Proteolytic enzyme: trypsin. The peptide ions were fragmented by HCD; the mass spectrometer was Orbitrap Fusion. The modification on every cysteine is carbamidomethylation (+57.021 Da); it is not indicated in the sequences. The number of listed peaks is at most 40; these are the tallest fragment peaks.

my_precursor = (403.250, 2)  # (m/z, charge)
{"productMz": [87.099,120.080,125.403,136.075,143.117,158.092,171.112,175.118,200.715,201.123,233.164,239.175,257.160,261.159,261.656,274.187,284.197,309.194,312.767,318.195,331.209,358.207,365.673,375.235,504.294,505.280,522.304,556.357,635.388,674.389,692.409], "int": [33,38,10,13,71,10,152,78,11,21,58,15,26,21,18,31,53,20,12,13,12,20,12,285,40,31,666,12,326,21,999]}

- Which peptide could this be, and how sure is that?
  LGLFTVR, probability 99%

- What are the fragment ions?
  y6 (692.409), y4 (522.304), y5 (635.388), y3 (375.235), b2 (171.112), y1 (175.118), a2 (143.117), internal LF-CO (233.164), b3 (284.197), y4-H2O (504.294), imm F (120.080), y2 (274.187), y4-NH3 (505.280), y2-NH3 (257.160), internal LF (261.159), y6-H2O (674.389), internal TV (201.123), y5-H2O^2 (309.194), y3-NH3 (358.207), y4^2 (261.656), y5^2 (318.195), y1-NH3 (158.092)

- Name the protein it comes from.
  Membrane transport protein mmpL8 (mmpL8, A0A0D8FY34), residues 8 to 14.

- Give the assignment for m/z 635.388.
  That's y5 at m/z 635.388, in other words the last 5 residues (LFTVR), charge 1+.

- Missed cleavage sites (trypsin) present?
  The peptide contains none.

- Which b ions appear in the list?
  b2 and b3.